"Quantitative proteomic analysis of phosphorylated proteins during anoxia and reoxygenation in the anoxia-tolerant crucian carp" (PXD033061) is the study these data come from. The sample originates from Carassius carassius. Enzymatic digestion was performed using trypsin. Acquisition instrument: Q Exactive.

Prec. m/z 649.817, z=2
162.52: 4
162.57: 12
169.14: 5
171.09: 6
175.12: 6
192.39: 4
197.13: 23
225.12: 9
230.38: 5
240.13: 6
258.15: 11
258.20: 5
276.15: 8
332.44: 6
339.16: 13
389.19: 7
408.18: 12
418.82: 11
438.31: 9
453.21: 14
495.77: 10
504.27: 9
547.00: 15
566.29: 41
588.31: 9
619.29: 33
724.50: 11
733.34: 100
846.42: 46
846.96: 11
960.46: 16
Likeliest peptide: (-17.03)-QLNNLNDDLEK 0.99
Modified residues: cyclisation to pyroglutamate on the N-terminus; Theoretical neutral mass: 1297.6150 Da; Explained intensity: 68%; Bonds covered: 7 of 10; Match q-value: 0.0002; Protein match: Leucine-rich repeat-containing protein DDB_G0290503 (LOC113044981, A0A6P6JM75); Residues: 942-952; Measured neutral mass: 1297.619 Da
Peak identities: 197.13 (a2) | 225.12 (b2) | 258.15 (y2-H2O) | 276.15 (y2) | 339.16 (b3) | 453.21 (b4) | 504.27 (y4) | 566.29 (b5) | 619.29 (y5) | 733.34 (y6) | 846.42 (y7) | 960.46 (y8)